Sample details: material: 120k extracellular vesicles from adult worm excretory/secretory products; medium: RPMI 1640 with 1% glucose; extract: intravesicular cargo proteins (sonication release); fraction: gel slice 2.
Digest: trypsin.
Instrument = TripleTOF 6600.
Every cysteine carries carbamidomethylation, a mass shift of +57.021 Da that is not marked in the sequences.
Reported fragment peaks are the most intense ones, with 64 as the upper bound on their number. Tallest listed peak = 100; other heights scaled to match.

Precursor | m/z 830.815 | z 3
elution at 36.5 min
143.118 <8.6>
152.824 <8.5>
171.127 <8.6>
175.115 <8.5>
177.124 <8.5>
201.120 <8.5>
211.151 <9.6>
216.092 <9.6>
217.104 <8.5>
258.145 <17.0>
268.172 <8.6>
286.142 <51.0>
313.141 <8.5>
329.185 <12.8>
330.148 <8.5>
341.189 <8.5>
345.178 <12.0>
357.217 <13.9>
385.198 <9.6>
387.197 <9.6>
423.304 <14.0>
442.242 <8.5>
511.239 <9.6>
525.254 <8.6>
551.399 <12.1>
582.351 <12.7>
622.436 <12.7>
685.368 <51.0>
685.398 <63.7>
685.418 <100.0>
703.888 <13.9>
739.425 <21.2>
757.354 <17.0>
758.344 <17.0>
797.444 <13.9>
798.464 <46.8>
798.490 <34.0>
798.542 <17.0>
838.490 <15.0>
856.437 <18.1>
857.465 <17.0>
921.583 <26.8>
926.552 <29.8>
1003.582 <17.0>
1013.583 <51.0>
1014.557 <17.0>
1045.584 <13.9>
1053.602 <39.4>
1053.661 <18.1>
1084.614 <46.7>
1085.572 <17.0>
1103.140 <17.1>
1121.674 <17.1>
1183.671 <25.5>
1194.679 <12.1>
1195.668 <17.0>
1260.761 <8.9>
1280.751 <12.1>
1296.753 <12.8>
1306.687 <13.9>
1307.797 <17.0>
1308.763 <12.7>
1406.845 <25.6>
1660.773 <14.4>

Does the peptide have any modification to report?
Negative.

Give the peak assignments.
y1 175.115 | VT internal 201.120 | a3 258.145 | b3 286.142 | SQL internal 329.185 | a4 357.217 | b4 385.198 | b6-H2O 525.254 | y6 685.398 | b15^2 739.425 | b8 757.354 | y7 798.490 | b17-NH3^2 838.490 | b9 856.437 | y8 926.552 | y9 1013.583 | y20^2 1053.602 | y10 1084.614 | y21^2 1103.140 | y11 1183.671 | b12 1194.679 | b12 13C 1195.668 | y12 1296.753 | b13 1307.797 | b14 1406.845

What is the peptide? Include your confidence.
DGLVTGDVVKPILVASQLPNSVLR
Match confidence: confident, 99%
Other possibilities: none

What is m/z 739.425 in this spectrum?
The ion at m/z 739.425 is b15^2, corresponding to the first 15 residues (DGLVTGDVVKPILVA), charge 2+.